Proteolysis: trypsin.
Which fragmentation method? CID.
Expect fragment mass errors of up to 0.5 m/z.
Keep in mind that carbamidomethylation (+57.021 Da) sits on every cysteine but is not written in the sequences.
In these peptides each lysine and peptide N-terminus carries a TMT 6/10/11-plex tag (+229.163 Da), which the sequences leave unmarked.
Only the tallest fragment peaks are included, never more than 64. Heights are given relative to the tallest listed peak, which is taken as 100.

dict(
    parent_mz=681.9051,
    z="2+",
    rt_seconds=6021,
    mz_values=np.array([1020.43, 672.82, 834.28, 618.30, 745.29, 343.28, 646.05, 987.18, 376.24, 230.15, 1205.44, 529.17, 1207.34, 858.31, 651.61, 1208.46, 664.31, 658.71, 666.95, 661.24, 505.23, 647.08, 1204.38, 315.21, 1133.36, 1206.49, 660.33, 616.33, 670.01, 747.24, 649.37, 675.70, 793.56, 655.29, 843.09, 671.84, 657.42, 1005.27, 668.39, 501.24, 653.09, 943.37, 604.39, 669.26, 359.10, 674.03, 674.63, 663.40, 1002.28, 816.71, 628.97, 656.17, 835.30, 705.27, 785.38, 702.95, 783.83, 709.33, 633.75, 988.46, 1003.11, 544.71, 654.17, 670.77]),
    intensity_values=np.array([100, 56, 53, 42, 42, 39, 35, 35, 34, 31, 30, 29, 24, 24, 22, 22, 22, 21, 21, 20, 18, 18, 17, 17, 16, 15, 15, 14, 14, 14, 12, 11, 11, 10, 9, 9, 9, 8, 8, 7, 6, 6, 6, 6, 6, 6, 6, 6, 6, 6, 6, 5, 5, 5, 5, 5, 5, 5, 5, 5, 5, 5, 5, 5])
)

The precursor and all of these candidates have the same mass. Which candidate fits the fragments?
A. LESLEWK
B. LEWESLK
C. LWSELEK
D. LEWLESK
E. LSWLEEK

C - LWSELEK.

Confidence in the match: very high
Marked peaks: 315.21 a1, 343.28 b1, 359.10 y1-NH3, 376.24 y1, 501.24 a2, 505.23 y2, 529.17 b2, 616.33 b3, 618.30 y3, 672.82 precursor-H2O 2+, 745.29 b4, 747.24 y4, 834.28 y5, 835.30 y5 13C, 858.31 b5, 987.18 b6, 1020.43 y6